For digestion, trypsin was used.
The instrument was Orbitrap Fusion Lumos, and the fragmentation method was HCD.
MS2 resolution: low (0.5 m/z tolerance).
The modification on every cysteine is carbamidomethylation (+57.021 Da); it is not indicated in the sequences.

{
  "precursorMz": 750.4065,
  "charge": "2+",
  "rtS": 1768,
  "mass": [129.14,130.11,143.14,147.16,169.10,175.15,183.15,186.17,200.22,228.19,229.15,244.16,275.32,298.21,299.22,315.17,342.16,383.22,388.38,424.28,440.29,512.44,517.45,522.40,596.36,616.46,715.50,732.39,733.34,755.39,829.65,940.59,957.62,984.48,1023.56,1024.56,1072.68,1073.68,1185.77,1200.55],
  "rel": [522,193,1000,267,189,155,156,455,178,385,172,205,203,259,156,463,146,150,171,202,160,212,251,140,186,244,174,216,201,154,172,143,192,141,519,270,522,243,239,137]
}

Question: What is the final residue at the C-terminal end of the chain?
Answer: Lysine, written K.

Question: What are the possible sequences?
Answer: ANELDQNVVELKK
Assignment confidence: firm
Alternative assignments: none found

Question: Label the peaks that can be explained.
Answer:
y1-H2O+: 129.14
y1+: 147.16
b2-NH3+: 169.10
b2+: 186.17
y2+: 275.32
b3-NH3+: 298.21
b3+: 315.17
y3+: 388.38
y4+: 517.45
y5+: 616.46
y6+: 715.50
y7+: 829.65
y8-NH3+: 940.59
y8+: 957.62
y9+: 1072.68
y9+ 13C: 1073.68
y10+: 1185.77

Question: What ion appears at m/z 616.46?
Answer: Peak at m/z 616.46, assigned y5+: the last 5 residues (VELKK), charge 1+.

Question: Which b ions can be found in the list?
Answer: b2 and b3.

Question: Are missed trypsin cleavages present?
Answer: Missed cleavage count: 1; located after K12.